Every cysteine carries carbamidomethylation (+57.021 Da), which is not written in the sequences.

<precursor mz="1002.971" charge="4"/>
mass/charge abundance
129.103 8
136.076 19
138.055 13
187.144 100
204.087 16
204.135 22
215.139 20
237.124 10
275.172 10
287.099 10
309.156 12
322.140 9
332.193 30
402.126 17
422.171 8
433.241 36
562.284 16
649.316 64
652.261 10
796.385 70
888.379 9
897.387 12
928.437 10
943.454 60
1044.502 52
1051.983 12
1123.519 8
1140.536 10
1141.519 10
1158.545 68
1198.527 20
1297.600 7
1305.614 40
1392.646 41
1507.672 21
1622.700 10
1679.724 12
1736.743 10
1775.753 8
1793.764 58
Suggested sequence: TYGAPETELTYPPNMVAAPLAEEEHVSSATSITECDK (prob. 0.60)
Peak assignments:
- y3, 422.171
- y5, 652.261
- y11, 1198.527
- y12, 1297.600
- y19 2+, 1051.983
- y26 3+, 928.437
- b3, 322.140
- y1-H2O, 129.103
- a2, 237.124
- Imm-Y, 136.076

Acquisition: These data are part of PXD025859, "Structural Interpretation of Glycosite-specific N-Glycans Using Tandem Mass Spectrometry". Proteins reduced (DTT), alkylated (iodoacetamide), trypsin digested twice, desalted on C18/HLB; intact glycopeptides enriched by Oasis MAX and/or ZIC-HILIC in different orders; some treated with exoglycosidases; LC-MS/MS on Orbitrap Fusion Lumos with stepped collision energy. Recorded for this sample: organism: Mus musculus; material: brain; treatment: untreated; extract: MAX glycopeptide enrichment. The proteins had been digested by trypsin. Mass spectrometer Orbitrap Fusion Lumos, fragmentation HCD.